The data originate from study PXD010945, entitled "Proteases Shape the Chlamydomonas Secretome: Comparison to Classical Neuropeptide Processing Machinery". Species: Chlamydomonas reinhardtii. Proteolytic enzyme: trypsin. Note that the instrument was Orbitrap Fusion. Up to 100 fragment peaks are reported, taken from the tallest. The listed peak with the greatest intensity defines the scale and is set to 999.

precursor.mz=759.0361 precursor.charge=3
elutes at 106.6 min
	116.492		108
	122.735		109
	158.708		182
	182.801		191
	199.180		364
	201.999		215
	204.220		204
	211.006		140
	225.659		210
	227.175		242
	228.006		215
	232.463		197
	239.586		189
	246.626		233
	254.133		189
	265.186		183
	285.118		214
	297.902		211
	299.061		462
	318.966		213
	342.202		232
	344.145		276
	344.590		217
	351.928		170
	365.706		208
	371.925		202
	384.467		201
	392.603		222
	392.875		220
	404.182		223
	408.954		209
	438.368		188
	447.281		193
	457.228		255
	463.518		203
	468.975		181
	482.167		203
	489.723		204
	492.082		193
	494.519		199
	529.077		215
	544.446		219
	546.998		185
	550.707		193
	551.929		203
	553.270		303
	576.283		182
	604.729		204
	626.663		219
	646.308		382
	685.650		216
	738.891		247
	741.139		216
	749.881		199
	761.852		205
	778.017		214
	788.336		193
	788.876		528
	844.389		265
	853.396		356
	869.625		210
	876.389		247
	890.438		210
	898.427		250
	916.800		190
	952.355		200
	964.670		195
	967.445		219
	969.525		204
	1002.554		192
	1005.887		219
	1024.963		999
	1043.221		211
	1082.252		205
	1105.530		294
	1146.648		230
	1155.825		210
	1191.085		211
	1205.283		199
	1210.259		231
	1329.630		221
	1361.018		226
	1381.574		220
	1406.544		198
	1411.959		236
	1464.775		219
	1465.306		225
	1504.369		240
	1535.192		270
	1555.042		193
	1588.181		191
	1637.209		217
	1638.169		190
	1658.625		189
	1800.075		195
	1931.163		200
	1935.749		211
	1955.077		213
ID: LLDDLEGLDWPDSIKDM[Oxidation]QR (90%)
PTMs: oxidation on M17 | Molecular formula: C98H155N25O35S | Calculated monoisotopic mass: 2274.0838 Da | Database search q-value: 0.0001 | Source protein: leucine--tRNA ligase (CHLRE_13g578451v5, A0A2K3D070) | Order taken from the database: G7-D9, P11-R19
Fragment ions: 1024.963 y17(2+) | 788.876 y13(2+) | 646.308 y10(2+) | 199.180 a2 | 853.396 y14(2+) | 553.270 y9(2+) | 1105.530 y9 | 844.389 y14-H2O(2+) | 457.228 b4 | 227.175 b2 | 342.202 b3 | 967.445 y16(2+)